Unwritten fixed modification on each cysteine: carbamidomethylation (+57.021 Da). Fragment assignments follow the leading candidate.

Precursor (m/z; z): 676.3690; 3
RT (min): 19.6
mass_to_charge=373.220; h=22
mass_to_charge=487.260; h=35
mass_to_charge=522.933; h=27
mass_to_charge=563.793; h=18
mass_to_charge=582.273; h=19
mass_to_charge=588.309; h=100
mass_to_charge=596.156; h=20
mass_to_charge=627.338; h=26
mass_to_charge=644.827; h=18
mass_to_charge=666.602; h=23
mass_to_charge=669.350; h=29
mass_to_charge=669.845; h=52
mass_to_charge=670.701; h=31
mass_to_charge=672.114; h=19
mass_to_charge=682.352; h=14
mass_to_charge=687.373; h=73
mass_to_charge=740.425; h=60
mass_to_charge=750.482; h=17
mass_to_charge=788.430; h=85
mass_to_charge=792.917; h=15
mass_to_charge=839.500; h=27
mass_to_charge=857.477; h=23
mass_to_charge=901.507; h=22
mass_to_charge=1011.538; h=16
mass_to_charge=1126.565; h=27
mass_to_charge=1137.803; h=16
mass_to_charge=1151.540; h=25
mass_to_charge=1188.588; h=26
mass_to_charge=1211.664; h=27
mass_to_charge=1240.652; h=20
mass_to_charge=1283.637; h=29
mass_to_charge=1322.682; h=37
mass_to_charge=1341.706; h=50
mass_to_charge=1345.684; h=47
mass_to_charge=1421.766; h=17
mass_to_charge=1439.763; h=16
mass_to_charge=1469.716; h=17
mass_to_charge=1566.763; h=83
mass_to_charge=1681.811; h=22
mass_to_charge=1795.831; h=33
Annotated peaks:
mz,ion
373.220,y3
487.260,y4
588.309,y5
687.373,y6
788.430,y7
901.507,y8
1188.588,y11
627.338,b6
740.425,b7
839.500,b8
1011.538,b10
1126.565,b11
563.793,b11 2+
1439.763,b14
1322.682,b13-H2O
1421.766,b14-H2O
670.701,precursor-NH3 3+
Match: VGKDVQIVGDDLTVTNPTR, 0.99
Modified residues: none; Formula: C86H147N25O31; Precursor mass error: +7.7 ppm; Intensity explained: 50%; Protein: phosphopyruvate hydratase (P43SY_002025, A0AAD5Q813); Order taken from the database: V1-Q6, G9-D10, P17-R19

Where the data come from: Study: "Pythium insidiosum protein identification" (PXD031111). Origin (species): Pythium sp. PV So7. The sample: strain: Pi-S; material: cell-free culture filtrate; medium: Sabouraud dextrose broth; time: 7 days; treatment: 37 °C (body temperature). Proteolysis: trypsin. MS/MS acquired on Bruker Daltonics micrOTOF series.